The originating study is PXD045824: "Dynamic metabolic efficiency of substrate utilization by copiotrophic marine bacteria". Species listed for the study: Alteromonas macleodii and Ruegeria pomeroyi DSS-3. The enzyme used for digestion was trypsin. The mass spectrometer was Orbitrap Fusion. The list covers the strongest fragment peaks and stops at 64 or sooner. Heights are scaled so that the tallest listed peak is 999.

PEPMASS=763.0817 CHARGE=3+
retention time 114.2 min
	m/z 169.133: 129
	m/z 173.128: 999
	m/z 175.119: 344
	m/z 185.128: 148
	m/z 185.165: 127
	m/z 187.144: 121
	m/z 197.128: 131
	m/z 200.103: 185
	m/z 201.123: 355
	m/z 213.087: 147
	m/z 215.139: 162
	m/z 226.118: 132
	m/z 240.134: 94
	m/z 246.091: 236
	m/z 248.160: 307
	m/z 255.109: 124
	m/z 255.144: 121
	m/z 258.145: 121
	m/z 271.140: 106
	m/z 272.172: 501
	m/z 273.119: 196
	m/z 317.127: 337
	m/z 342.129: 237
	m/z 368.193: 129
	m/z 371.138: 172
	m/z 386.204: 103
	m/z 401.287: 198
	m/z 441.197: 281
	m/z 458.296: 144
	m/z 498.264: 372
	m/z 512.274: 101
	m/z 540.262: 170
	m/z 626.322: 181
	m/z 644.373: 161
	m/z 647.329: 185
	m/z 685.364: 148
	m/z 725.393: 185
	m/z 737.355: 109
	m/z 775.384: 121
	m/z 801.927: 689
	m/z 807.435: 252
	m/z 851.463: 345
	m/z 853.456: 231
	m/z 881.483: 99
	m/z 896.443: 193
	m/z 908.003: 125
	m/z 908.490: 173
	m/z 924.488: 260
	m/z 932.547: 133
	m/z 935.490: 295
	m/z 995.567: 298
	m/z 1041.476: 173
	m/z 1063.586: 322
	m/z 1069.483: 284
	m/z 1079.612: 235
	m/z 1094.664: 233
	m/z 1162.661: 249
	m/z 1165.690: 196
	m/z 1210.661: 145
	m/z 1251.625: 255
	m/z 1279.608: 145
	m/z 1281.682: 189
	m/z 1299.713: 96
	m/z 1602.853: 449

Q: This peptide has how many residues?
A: A total of 21 residues.

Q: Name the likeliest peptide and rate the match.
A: SLGNTIVPDEVVKQYGADILR (0.99)

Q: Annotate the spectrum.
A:
* 175.12 = y1
* 401.29 = y3
* 644.37 = y6
* 807.44 = y7
* 935.49 = y8
* 1063.59 = y9
* 1162.66 = y10
* 1602.85 = y14
* 801.93 = y14(2+)
* 851.46 = y15(2+)
* 908.00 = y16(2+)
* 201.12 = b2
* 258.15 = b3
* 240.13 = b3-H2O
* 173.13 = a2
* 255.11 = internal GNT-H2O
* 273.12 = internal GNT
* 342.13 = internal PDE
* 386.20 = internal LGNT
* 441.20 = internal VPDE
* 540.26 = internal PDEVV

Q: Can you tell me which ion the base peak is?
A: For m/z 173.128, the assignment is a2: the first 2 residues (SL), charge 1+, minus CO.

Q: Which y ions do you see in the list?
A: y1, y3, y6, y7, y8, y9, y10, y14, y15 and y16.

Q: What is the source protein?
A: Isoleucine--tRNA ligase (ileS, Q5LNR7, Ruegeria pomeroyi), residues 653 to 673.